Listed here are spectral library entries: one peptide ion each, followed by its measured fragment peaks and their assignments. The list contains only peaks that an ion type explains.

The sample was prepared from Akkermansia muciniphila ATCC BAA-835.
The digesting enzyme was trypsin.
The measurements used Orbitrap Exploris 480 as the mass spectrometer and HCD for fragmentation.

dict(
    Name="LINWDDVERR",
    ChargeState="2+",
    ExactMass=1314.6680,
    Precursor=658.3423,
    peak_mz=np.array([112.087, 159.092, 175.119, 199.180, 227.175, 273.133, 301.130, 313.209, 314.193, 331.220, 337.682, 341.218, 416.157, 443.235, 488.234, 499.300, 527.298, 531.183, 536.741, 542.302, 545.257, 559.332, 601.798, 642.324, 649.333, 649.829, 674.356, 757.357, 772.361, 957.448, 958.430, 968.428, 975.466, 985.462, 1071.503, 1072.478, 1089.504, 1141.559, 1185.556]),
    ab=np.array([118, 54, 692, 999, 366, 195, 189, 90, 74, 548, 628, 434, 183, 82, 298, 94, 88, 193, 287, 77, 952, 615, 445, 160, 237, 470, 590, 94, 339, 57, 292, 64, 127, 73, 101, 685, 287, 289, 70]),
    assignment=["Imm-R-NH3", "Imm-W", "y1", "a2", "b2", "internal NW-CO", "internal NW", "y2-H2O", "y2-NH3", "y2", "y5^2", "b3", "internal NWD", "y3-NH3", "y7^2", "a4", "b4", "internal NWDD", "y8-NH3^2", "y4-NH3", "y8^2", "y4", "y9^2", "b5", "prec-H2O^2", "prec-NH3^2", "y5", "b6", "y6-NH3", "y7-H2O", "y7-NH3", "b8-NH3", "y7", "b8", "y8-H2O", "y8-NH3", "y8", "b9", "y9-NH3"]
)
How sure: very strong, 99%

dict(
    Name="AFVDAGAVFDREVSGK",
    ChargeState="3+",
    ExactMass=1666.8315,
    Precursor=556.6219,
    peak_mz=np.array([102.055, 120.081, 129.102, 130.086, 147.113, 187.071, 191.118, 204.134, 215.102, 219.113, 244.093, 291.166, 315.130, 390.234, 469.244, 518.772, 554.291, 582.803, 618.321, 666.830, 675.378, 675.836, 716.364, 725.369, 790.405, 919.464, 937.474, 1036.540, 1107.580, 1164.602, 1235.637, 1350.662]),
    ab=np.array([61, 858, 393, 53, 115, 76, 999, 139, 154, 576, 153, 234, 174, 46, 63, 103, 95, 369, 573, 73, 126, 894, 64, 670, 106, 54, 432, 253, 87, 131, 49, 47]),
    assignment=["Imm-E", "Imm-F", "y1-H2O", "y1-NH3", "y1", "internal DA", "a2", "y2", "internal VD", "b2", "internal DAG", "y3", "internal DAGA", "y4", "y8^2", "y9^2", "y10^2", "y11^2", "y12^2", "y13-H2O^2", "y6", "y13^2", "y14-H2O^2", "y14^2", "y7", "y8-H2O", "y8", "y9", "y10", "y11", "y12", "y13"]
)
How sure: strong, 90%

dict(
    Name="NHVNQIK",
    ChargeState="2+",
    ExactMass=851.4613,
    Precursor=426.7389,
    peak_mz=np.array([110.071, 129.102, 130.087, 147.113, 235.083, 252.108, 351.177, 369.717, 418.222, 465.220, 502.298, 576.253, 593.274, 601.365]),
    ab=np.array([999, 539, 184, 399, 292, 471, 226, 373, 238, 118, 183, 145, 206, 378]),
    assignment=["Imm-H", "y1-H2O", "y1-NH3", "y1", "b2-NH3", "b2", "b3", "y6^2", "prec-NH3^2", "b4", "y4", "b5-NH3", "b5", "y5"]
)
How sure: very strong, 99%